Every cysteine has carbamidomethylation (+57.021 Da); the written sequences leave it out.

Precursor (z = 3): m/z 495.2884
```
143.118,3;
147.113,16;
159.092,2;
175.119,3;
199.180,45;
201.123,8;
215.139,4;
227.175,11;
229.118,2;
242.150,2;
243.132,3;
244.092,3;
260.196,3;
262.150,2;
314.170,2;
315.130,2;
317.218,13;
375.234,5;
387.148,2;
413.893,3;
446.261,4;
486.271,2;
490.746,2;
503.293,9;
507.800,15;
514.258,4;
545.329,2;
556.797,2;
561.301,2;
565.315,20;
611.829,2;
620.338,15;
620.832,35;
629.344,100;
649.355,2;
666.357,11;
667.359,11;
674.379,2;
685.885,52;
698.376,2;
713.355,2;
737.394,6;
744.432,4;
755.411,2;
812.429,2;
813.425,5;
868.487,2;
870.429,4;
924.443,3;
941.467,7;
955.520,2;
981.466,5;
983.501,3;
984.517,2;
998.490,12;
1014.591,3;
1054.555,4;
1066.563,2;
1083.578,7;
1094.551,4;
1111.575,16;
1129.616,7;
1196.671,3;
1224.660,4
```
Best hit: LLQDAIREVEGLK - 0.99
Elemental formula: C65H114N18O21 | Theoretical neutral mass: 1482.8406 Da | Precursor error: +1.9 ppm | Explained intensity: 68% | Protein: Rho guanine nucleotide exchange factor 2 (ARHGEF2, Q92974) | Organism: Homo sapiens | Observed mass: 1482.843 Da
Assigned peaks:
629.344  y11^2+
685.885  y12^2+
199.180  a2
620.832  y11-17^2+
565.315  y10^2+
147.113  y1
620.338  y11-18^2+
507.800  y9^2+
317.218  y3
227.175  b2
201.123  internal EV-28
1129.616  y10
1224.660  b11
446.261  y4
514.258  internal REVE
260.196  y2
1014.591  y9
244.092  internal QD
242.150  internal LQ
229.118  internal EV
556.797  y10-17^2+
545.329  y5
315.130  internal QDA

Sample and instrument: The sample material stems from Homo sapiens. Proteins were digested with trypsin. The experiment used HCD for fragmentation.